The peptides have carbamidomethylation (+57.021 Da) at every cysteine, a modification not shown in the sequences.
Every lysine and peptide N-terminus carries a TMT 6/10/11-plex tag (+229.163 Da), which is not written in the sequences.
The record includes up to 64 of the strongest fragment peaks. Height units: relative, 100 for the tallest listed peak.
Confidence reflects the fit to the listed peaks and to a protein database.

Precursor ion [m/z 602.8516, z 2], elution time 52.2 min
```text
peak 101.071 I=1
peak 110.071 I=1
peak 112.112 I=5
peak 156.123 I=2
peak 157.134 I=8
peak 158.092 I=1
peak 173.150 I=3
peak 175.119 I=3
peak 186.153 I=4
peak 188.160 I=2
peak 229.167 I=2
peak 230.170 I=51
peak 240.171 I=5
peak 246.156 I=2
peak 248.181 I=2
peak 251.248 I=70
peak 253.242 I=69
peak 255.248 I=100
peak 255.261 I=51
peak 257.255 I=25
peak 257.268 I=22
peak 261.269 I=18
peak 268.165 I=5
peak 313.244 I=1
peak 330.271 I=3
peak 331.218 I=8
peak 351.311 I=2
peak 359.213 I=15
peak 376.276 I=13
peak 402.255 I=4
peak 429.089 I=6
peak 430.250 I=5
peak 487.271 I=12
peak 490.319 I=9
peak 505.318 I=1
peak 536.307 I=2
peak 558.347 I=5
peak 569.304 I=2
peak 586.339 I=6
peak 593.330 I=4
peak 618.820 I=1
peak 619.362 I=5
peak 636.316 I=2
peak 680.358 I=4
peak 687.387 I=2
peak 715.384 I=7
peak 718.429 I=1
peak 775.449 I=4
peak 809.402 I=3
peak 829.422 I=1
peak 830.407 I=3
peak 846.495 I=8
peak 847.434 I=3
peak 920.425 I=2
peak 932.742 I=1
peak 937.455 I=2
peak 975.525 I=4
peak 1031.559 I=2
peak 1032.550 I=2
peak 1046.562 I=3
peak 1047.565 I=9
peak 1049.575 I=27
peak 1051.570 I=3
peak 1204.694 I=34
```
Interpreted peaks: tag ion at 230.170, a1 at 331.218, b1 at 359.213, y1 at 376.276, a2 at 402.255, b2 at 430.250, b3 at 487.271, y2 at 490.319, a4 at 558.347, b4 at 586.339, y3 at 619.362, a5 at 687.387, b5 at 715.384, y4 at 718.429, y5 at 775.449, b6 at 829.422, y6 at 846.495, prec at 1204.694
Putative peptide: EAGVENK, probability 0.90
Precursor error: +1.8 ppm
Explained intensity: 28%
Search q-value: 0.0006
Protein match: Catechol-O-methyltransferase domain containing 1 (A0A3Q2D5G2)
Protein's organism: Cyprinodon variegatus
Observed mass: 1203.689 Da
Residues the ladder does not order: none

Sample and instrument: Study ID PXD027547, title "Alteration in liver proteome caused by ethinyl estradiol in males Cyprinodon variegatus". The analysed material came from Cyprinodon variegatus. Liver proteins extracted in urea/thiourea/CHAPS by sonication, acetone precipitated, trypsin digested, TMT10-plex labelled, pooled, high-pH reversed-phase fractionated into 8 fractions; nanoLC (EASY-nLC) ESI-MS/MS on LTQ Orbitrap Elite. Recorded for this sample: run type: fraction series; material: liver; sex: male; TMT mix: 5 ethinyl estradiol 100 ng/L pools and 5 solvent control (DMSO) pools; time: 7 days exposure. Digest: trypsin. Measurements were performed with LTQ Orbitrap Elite as the instrument.